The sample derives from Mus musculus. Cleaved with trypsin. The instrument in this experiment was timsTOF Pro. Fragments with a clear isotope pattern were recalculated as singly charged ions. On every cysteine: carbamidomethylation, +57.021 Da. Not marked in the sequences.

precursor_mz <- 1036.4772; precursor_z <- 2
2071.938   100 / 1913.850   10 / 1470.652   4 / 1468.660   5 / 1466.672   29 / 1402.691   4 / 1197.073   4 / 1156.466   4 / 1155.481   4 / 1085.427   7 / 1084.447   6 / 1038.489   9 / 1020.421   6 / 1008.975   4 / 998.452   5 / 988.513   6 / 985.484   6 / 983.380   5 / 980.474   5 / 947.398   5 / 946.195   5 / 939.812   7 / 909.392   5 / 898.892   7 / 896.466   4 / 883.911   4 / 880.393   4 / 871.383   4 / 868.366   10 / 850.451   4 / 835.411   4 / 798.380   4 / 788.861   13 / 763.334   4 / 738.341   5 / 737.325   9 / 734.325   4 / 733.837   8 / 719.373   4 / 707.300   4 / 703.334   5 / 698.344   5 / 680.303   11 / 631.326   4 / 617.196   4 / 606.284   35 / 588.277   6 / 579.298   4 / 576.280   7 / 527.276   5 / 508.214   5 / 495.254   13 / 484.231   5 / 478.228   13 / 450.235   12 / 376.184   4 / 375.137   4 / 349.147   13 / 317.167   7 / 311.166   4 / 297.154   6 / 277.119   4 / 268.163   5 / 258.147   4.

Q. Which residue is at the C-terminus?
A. Arginine, i.e. R.

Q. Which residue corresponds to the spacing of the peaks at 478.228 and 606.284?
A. Gap 128.056: glutamine (Q), residue mass 128.059.

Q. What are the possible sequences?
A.
1. SAVGYQPTLATDMGTM[+15.9949]QER: secure, 99%

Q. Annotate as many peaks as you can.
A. b3 = 258.147, b4-H2O = 297.154, a5 = 450.235, b5 = 478.228, b6-H2O = 588.277, b6 = 606.284, y5 = 680.303, b7 = 703.334, y13²⁺ = 733.837, y6 = 737.325, y14-H2O²⁺ = 788.861, y7 = 868.366, y16-H2O²⁺ = 898.892, y8 = 983.380, b10 = 988.513, y9 = 1084.447, y10 = 1155.481, y13 = 1466.672, y17 = 1913.850, precursor = 2071.938

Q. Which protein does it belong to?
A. ATP synthase F(1) complex catalytic subunit beta, mitochondrial (Atp5f1b, P56480), residues 327 to 345.

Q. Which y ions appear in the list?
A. y5, y6, y7, y8, y9, y10, y13 and y17.

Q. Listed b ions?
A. b3, b5, b6, b7 and b10.